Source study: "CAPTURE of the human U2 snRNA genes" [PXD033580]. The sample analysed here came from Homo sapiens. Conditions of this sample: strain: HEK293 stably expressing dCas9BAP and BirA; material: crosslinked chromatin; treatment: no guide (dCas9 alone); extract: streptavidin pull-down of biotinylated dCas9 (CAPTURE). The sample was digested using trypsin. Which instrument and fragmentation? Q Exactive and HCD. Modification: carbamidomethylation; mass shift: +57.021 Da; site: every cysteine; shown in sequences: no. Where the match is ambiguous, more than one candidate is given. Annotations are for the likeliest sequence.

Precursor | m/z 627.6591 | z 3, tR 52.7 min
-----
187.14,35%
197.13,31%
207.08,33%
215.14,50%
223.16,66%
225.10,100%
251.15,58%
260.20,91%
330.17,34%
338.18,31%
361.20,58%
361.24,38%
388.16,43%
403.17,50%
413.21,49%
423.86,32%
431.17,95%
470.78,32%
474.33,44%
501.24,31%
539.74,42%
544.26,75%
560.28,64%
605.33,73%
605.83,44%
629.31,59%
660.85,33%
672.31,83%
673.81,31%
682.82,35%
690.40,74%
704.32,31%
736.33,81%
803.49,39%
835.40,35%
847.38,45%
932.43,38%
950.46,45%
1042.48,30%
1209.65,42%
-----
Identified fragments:
* 260.20 = y_2
* 361.24 = y_3
* 474.33 = y_4
* 690.40 = y_6
* 803.49 = y_7
* 470.78 = y_8^2+
* 1209.65 = y_11
* 605.33 = y_11^2+
* 207.08 = b_1
* 431.17 = b_3
* 544.26 = b_4
* 672.31 = b_5
* 539.74 = b_9^2+
* 704.32 = b_12^2+
* 660.85 = y_12-NH3^2+
* 403.17 = a_3
* 187.14 = int. LT-CO
* 197.13 = int. LT-H2O
* 215.14 = int. LT
* 223.16 = int. HL-CO
* 225.10 = int. SH
* 251.15 = int. HL
* 330.17 = int. LTD
* 338.18 = int. SHL
Match: (+43.01)-YSHLQPGDHLTDITLK
Posterior probability: 80%
Runners-up: other [20%]
Precursor neutral mass: 1879.955 Da